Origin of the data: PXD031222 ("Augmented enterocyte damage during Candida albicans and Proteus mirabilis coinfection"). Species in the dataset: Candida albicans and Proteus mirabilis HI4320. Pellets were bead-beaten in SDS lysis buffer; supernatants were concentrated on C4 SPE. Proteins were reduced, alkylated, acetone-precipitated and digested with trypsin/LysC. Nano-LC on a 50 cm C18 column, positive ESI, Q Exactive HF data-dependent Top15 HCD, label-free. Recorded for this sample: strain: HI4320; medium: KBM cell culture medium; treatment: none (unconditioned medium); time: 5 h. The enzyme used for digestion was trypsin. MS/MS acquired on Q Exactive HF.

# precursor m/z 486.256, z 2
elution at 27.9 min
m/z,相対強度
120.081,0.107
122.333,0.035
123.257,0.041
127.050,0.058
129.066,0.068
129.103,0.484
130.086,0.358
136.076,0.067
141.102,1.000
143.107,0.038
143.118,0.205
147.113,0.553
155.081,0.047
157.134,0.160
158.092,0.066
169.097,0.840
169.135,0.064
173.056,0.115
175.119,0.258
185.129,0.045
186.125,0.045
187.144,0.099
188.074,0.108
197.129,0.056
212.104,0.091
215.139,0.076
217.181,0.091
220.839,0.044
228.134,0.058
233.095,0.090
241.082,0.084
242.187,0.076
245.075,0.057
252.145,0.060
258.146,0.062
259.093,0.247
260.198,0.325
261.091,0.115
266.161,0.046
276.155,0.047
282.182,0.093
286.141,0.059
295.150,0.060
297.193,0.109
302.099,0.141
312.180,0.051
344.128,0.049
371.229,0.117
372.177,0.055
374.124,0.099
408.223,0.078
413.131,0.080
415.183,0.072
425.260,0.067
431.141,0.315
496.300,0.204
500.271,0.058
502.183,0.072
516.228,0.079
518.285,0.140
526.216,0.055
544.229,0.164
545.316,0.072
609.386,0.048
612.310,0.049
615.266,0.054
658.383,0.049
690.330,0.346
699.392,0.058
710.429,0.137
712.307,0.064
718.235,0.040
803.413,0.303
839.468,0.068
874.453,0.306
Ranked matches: {"PAIGDEEIK": "very strong, 99%"}
Modifications: none
Elemental formula: C42H70N10O16
Matched intensity: 62%
Bond coverage: 6 of 8
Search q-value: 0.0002
Protein: UDP-4-amino-4-deoxy-L-arabinose--oxoglutarate aminotransferase (arnB, B4ETL5)
Organism: Proteus mirabilis
Precursor neutral mass: 970.497 Da
Order taken from the database: G4-D5
Identified fragments: {"129.103": "y(1)-H2O+", "130.086": "y(1)-NH3+", "141.102": "a(2)+", "147.113": "y(1)+", "157.134": "int. AI-CO", "169.097": "b(2)+", "173.056": "int. GD", "185.129": "int. AI", "241.082": "int. EE-H2O", "242.187": "y(2)-H2O+", "245.075": "int. DE", "259.093": "int. EE", "260.198": "y(2)+", "282.182": "b(3)+", "286.141": "int. IGD", "302.099": "int. GDE", "371.229": "y(3)-H2O+", "372.177": "int. EEI", "415.183": "int. IGDE", "431.141": "int. GDEE", "500.271": "y(4)-H2O+", "518.285": "y(4)+", "690.330": "y(6)+", "803.413": "y(7)+", "874.453": "y(8)+"}